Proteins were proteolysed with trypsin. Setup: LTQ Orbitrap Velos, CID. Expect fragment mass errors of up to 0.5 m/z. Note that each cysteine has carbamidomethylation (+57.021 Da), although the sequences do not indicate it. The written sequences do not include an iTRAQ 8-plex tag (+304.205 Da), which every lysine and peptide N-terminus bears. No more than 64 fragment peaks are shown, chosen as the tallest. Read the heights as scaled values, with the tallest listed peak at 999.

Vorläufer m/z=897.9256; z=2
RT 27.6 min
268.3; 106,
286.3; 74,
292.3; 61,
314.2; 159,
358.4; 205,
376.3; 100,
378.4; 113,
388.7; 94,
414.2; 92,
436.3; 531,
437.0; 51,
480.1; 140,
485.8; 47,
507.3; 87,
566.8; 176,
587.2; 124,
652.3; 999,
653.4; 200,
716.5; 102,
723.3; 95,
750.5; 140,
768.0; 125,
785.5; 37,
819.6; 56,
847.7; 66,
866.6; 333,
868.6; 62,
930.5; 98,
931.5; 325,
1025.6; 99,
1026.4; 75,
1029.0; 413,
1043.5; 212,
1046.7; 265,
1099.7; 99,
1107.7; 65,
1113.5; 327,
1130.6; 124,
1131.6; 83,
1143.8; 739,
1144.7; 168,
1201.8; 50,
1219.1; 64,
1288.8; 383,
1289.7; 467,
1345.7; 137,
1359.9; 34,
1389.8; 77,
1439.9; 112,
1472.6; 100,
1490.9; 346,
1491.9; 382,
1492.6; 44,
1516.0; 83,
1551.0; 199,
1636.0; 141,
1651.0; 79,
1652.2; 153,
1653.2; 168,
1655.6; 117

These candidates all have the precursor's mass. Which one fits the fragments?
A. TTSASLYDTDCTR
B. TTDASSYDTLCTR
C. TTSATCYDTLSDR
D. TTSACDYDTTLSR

A - TTSASLYDTDCTR.

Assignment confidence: firm, 99%
Labelled peaks: {"a1": 378.4, "y3": 436.3, "b2": 507.3, "y5": 652.3, "y5 isotope": 653.4, "b6-H2O": 847.7, "y7": 930.5, "y8-H2O": 1025.6, "y8": 1043.5, "y9-NH3": 1113.5, "y9": 1130.6, "y9 isotope": 1131.6, "b8": 1143.8, "b8 isotope": 1144.7, "y10": 1201.8, "y11": 1288.8, "b10": 1359.9, "y12": 1389.8}